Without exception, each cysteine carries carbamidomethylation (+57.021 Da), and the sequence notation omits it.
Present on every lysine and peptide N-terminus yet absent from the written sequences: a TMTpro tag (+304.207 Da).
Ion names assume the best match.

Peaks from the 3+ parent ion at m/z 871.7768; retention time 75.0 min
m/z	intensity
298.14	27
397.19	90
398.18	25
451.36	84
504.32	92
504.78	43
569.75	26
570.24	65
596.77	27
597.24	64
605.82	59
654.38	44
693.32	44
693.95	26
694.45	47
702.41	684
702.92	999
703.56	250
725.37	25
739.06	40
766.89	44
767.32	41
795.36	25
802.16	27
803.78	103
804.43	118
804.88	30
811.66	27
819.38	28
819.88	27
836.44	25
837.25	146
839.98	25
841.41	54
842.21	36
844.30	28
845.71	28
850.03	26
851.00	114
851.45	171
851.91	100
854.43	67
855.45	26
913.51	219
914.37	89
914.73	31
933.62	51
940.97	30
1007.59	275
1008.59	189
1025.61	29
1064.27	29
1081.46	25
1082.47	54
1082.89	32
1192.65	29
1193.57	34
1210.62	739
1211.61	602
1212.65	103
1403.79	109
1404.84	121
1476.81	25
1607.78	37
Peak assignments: 451.36 [y1], 504.32 [y6^2], 694.45 [y3], 702.41 [y10^2], 766.89 [y11^2], 803.78 [b13^2], 851.00 [y13^2], 913.51 [b6], 914.37 [b6 iso1], 1007.59 [y6], 1008.59 [y6 iso1], 1081.46 [b8], 1210.62 [b9], 1211.61 [b9 iso1], 1403.79 [y10], 1404.84 [b11]
Putative IDs:
  YGETGTPAEPPAMPTDGWK 99%
Elemental formula: C105[13C]14H179N23[15N]4O36S
Error: +0.3 ppm
Explained intensity: 51%
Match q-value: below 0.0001

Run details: Sample organism: Streptomyces formicae. Digestion: trypsin. Spectra were acquired by CID fragmentation; the instrument was Orbitrap Eclipse. Fragments were measured at unit resolution, so match them within 0.5 m/z.